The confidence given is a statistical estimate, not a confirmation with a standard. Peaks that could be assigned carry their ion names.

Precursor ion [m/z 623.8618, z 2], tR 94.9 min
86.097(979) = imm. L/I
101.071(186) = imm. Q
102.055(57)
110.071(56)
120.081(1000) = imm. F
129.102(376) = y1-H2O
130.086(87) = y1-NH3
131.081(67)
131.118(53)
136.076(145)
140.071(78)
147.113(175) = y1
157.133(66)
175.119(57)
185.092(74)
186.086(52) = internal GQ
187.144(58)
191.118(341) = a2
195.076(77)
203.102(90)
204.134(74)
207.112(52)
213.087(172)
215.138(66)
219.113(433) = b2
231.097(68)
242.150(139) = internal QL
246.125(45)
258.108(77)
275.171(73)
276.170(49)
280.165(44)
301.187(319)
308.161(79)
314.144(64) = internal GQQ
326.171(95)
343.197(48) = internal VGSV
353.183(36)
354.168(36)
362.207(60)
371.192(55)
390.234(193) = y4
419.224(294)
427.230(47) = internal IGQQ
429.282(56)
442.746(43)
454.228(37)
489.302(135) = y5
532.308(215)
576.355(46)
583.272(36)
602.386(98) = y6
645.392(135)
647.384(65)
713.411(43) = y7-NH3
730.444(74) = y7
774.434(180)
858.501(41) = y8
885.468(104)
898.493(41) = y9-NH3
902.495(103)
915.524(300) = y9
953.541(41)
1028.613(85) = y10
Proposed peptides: {"FAIGQQLVGSVK": 0.99}
Mods: none | Monoisotopic mass: 1245.7081 Da | Error: +0.7 ppm | Explained intensity: 58% | Backbone bonds with an ion: 8 of 11 | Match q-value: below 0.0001 | Neutral mass: 1245.709 Da | Order not fixed by the main ion series: F1-A2, G9-V11
Probably mixed in: ETLQEIIGSGAK (2+, m/z 623.34): b2 (231.097), y3 (275.171), y5 (419.224), y6 (532.308), y7 (645.392), y8 (774.434), y9 (902.495)

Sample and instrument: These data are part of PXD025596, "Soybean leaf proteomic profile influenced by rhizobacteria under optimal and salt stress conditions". The sample material stems from Glycine max. Sample conditions: material: leaf; setting: growth chamber, vermiculite; time: 28 days after planting. The protein sample was treated with trypsin for digestion. The instrument in this experiment was Q Exactive HF.